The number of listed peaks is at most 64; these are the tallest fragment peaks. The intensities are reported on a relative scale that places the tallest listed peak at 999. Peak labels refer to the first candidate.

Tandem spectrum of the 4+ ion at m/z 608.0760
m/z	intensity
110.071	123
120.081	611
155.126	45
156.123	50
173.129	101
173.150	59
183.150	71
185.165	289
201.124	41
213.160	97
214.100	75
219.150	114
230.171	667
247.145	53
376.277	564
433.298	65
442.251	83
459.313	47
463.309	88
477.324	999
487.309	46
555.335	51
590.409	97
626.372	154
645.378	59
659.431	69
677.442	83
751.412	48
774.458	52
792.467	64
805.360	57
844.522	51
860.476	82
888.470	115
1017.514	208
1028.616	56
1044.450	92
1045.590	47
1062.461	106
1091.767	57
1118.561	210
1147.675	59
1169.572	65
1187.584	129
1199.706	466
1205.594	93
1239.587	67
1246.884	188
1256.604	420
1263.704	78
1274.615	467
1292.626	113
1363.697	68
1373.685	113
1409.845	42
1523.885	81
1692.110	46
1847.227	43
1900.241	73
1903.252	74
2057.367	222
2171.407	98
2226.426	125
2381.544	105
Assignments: 376.277 -> y1 +K(+229.16); 477.324 -> y2 +T; 590.409 -> y3 +L; 677.442 -> y4 +S; 792.467 -> y5 +D; 213.160 -> b2 +LV; 751.412 -> b7; 888.470 -> b8 +H; 1017.514 -> b9 +E; 1118.561 -> b10 +T; 1205.594 -> b11 +S; 1292.626 -> b12 +S; 459.313 -> y2-H2O; 659.431 -> y4-H2O; 774.458 -> y5-H2O; 1187.584 -> b11-H2O; 1274.615 -> b12-H2O; 1373.685 -> b13-H2O; 185.165 -> a2; 860.476 -> a8; 173.129 -> int(SL-CO); 201.124 -> int(SL); 219.150 -> int(VF-CO); 247.145 -> int(VF); 110.071 -> immonium H; 120.081 -> immonium F; 230.171 -> tag ion
Candidate sequences:
1. LVSNHSLHETSSVFVDSLTK(+229.16) (confident, 99%)
Calculated mass: 2428.2801 Da; Error: -2.1 ppm; Share of listed intensity explained: 61%; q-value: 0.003; Protein match: Filamin-A (FLNA, P21333); Location: 2521-2540; Species: Homo sapiens; Stretches of unproven order: L1-V2, S3-L7, V13-V15

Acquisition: The sample was prepared from Homo sapiens. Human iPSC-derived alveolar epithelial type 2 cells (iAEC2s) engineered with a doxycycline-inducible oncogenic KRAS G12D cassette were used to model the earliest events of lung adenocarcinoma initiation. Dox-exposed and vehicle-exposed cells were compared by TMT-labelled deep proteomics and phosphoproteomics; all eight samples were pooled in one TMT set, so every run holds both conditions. Recorded for this sample: strain: iPSC line with NKX2-1 GFP and SFTPC tdTomato reporters; material: iPSC-derived alveolar epithelial type 2 cells; genotype: doxycycline-inducible KRAS G12D in AAVS1; extract: whole proteome; tmt mix: doxycycline vs vehicle. Proteolytic enzyme: trypsin. Spectrometer: Q Exactive HF-X. Fragment m/z values are singly charged equivalents where a charge could be assigned, and as recorded otherwise.